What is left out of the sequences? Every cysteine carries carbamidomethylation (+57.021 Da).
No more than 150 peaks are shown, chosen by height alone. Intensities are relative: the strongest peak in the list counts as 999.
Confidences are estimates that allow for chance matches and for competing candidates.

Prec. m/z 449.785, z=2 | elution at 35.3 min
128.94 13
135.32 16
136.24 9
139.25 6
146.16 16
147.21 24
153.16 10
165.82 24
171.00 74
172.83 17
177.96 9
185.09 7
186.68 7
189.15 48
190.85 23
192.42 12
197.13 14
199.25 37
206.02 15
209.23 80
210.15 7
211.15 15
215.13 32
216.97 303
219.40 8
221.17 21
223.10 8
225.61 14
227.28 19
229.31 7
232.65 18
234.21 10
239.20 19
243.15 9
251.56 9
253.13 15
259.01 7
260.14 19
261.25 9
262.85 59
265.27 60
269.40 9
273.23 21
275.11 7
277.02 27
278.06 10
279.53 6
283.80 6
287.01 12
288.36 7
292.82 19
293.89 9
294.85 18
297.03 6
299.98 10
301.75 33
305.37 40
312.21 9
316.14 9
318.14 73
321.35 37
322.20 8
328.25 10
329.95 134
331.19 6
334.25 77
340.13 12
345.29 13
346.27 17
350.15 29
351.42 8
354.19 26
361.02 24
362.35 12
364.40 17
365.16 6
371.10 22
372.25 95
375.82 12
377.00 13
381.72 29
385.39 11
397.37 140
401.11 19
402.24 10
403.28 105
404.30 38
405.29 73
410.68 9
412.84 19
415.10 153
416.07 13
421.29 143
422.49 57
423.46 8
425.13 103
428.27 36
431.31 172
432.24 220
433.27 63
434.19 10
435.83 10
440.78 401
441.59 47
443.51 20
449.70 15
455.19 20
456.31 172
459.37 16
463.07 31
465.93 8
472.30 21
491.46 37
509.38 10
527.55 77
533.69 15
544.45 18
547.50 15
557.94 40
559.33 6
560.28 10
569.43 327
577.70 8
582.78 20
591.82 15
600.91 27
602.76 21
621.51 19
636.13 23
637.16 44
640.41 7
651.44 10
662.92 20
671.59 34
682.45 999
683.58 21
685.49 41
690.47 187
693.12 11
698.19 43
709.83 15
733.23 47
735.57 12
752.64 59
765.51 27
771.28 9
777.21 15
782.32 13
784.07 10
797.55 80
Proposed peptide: TDLLPVIK (prob. 99%)
Mods: none; Molecular formula: C42H75N9O12; Theoretical neutral mass: 897.5535 Da; Cleavages seen: 5 of 7; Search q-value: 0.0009; Source protein: Nucleotidyl transferase AbiEii toxin, Type IV TA system (CLNEO_11260, A0A136WHP5); Residues: 240-247; Measured neutral mass: 897.555 Da; Order not shown by the fragments: P5-I7
Peak assignments: 147.21: y1 | 456.31: y4 | 569.43: y5 | 682.45: y6 | 797.55: y7 | 216.97: b2 | 189.15: a2 | 440.78: precursor-H2O^2 | 683.58: y6 M+1

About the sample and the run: The study covers Acetobacterium wieringae and Anaerotignum neopropionicum DSM 3847. Sample conditions: strain: Acetobacterium wieringae strain JM + Anaerotignum neopropionicum DSM 3847; material: cell pellet; treatment: carbon monoxide with 20 mM acetate; medium: basal medium with 1 mM formate, 0.1 g/L yeast extract, 20 mM acetate, CO/N2/CO2 (50:30:20) headspace; time: day 15; extract: SDS lysate, in-gel trypsin digest; fraction: gel slice 3. Digest: trypsin. MS instrument: LTQ Orbitrap | fragmentation: CID. The fragment scans are low resolution (about ±0.5 m/z).